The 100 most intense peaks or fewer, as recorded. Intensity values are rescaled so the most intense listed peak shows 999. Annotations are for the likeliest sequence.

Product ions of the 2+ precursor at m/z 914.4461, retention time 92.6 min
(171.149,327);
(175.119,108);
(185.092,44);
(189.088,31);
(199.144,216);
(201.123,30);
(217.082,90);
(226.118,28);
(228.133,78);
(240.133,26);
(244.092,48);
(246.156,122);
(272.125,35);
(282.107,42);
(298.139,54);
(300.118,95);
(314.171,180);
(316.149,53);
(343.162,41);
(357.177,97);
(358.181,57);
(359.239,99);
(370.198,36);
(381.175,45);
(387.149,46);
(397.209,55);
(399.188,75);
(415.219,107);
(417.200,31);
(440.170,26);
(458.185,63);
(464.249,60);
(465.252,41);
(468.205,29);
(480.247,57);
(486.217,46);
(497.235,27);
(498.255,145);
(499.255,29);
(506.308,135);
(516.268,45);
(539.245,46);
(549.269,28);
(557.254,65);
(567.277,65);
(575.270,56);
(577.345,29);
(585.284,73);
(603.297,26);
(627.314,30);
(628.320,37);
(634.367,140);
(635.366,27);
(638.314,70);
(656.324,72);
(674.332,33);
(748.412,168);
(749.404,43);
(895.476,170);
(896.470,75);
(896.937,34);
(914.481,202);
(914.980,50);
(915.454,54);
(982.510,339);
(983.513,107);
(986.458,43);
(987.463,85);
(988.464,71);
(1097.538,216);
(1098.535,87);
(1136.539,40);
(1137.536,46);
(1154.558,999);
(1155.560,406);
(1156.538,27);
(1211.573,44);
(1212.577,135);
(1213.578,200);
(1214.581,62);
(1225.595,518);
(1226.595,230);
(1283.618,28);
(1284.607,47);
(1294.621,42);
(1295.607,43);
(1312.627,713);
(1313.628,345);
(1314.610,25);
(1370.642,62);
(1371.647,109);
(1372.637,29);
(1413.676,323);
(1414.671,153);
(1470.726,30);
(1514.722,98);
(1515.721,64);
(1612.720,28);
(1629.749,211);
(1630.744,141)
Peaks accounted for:
1154.558  y11
1312.627  y13
1225.595  y12
1155.560  y11 iso1
1313.628  y13 iso1
982.510  y9
171.149  a2
1413.676  y14
1226.595  y12 iso1
199.144  b2
1097.538  y10
1629.749  y16
314.171  b3
895.476  y8
748.412  y7
1414.671  y14 iso1
498.255  b5-H2O
1630.744  y16 iso1
634.367  y6
506.308  y4
246.156  y2
175.119  y1
983.513  y9 iso1
415.219  b4
359.239  y3
1514.722  y15
217.082  internal DT
1098.535  y10 iso1
585.284  b6-H2O
656.324  b7-H2O
1515.721  y15 iso1
397.209  b4-H2O
298.139  internal VDT-H2O
316.149  internal VDT
244.092  internal AGD
1137.536  y11-NH3
516.268  b5
1295.607  y13-NH3
1294.621  y13-H2O
1136.539  y11-H2O
674.332  b7
189.088  internal TS
417.200  internal VDTT
499.255  b5-H2O iso1
577.345  y5
549.269  y10 2+
1612.720  y16-NH3
635.366  y6 iso1
603.297  b6
Leading candidate: VVDTTSAGDSFNGAFLAR, probability 0.99
Elemental formula: C79H122N22O28 | Theoretical neutral mass: 1826.8799 Da | Precursor error: -1.2 ppm | Intensity explained: 73% | Measured neutral mass: 1826.878 Da
Probably mixed in: LNEVSAPQPFDYPYGK (2+), giving b2 228.133, b3 357.177, y4 464.249, y5 627.314, y8 986.458, y10 1211.573

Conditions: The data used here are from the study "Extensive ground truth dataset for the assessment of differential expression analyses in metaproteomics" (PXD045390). The proteins underwent trypsin digestion. How were the spectra acquired? On Orbitrap Exploris 480, using HCD.